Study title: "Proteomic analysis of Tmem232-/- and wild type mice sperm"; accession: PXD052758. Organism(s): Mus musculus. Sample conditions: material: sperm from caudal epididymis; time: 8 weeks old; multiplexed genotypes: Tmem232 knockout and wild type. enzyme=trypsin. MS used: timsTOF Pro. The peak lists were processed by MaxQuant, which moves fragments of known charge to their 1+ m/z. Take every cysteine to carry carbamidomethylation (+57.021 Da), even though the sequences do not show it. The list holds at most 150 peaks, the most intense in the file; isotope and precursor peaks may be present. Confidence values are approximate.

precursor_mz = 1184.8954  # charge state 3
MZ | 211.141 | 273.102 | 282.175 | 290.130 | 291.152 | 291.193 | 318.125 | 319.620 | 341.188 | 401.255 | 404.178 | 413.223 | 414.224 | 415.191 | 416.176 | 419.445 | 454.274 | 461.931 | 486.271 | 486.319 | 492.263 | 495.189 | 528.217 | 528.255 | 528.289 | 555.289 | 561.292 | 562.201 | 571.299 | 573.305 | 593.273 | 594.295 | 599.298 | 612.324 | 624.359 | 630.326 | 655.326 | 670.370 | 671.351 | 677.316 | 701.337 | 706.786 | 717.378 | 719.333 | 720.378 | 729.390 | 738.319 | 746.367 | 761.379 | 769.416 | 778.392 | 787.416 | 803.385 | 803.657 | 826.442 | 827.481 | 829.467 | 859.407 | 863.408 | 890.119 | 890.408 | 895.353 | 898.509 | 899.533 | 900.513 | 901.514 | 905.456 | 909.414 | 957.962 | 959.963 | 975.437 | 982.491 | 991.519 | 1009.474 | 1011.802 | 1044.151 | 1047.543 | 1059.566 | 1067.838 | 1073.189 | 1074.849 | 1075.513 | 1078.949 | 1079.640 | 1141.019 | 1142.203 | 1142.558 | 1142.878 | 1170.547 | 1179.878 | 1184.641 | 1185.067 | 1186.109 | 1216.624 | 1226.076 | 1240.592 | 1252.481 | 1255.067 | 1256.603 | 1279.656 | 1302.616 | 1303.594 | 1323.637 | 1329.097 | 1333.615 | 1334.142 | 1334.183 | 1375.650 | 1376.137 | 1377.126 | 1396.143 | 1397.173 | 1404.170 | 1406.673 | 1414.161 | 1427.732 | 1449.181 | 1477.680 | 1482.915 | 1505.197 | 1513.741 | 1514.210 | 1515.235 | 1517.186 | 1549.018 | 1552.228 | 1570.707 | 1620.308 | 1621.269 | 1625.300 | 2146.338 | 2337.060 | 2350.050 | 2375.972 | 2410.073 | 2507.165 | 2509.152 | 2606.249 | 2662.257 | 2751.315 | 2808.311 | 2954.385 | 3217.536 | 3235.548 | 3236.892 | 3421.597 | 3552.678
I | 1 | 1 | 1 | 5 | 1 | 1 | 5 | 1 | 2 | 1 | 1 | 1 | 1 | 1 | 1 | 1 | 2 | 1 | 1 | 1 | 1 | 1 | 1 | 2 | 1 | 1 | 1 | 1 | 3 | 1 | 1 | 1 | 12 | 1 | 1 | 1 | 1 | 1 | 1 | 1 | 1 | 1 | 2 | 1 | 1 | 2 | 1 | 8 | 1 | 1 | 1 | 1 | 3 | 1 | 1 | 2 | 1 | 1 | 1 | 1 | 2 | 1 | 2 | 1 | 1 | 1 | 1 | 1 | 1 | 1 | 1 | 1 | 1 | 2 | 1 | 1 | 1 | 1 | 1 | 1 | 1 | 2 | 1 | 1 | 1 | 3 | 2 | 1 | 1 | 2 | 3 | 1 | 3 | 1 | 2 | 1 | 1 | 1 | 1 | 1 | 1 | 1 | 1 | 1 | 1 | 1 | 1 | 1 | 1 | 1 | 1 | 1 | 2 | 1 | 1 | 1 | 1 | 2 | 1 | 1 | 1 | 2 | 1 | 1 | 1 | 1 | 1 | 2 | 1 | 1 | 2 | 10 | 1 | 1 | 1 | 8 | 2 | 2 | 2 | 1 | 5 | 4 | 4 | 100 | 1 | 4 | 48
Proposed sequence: MWPLAFGSGVGLGMAYSNCQHDFQAPYLLHGK
Certainty: 90%
Formula: C162H234N42O43S3; Mass error: +1.9 ppm; Matched intensity: 55%; Backbone bonds with an ion: 15 of 31; Protein match: MICOS complex subunit Mic10 (Micos10, Q7TNS2); Neutral mass: 3551.664 Da; Residues whose order the peaks leave open: P3-L4, G11-L12, G13-Y16, S17-Q24, P26-L28, H30-K32
Peak annotations: 290.130 (a2); 318.125 (b2); 341.188 (y3); 454.274 (y4); 486.271 (int PLAFG); 528.217 (int QHDF); 528.255 (b4); 571.299 (a5); 599.298 (b5); 746.367 (b6); 803.385 (b7); 827.481 (y7); 890.408 (b8); 898.509 (y8); 957.962 (y16(2+)); 1216.624 (b12); 1255.067 (b23-H2O(2+)); 1303.594 (y23(2+)); 1375.650 (y25(2+)); 1404.170 (y26(2+)); 1477.680 (y27(2+)); 2337.060 (y20); 2507.165 (y22); 2606.249 (y23); 2954.385 (y27); 3217.536 (y30-H2O); 3235.548 (y30); 3421.597 (y31)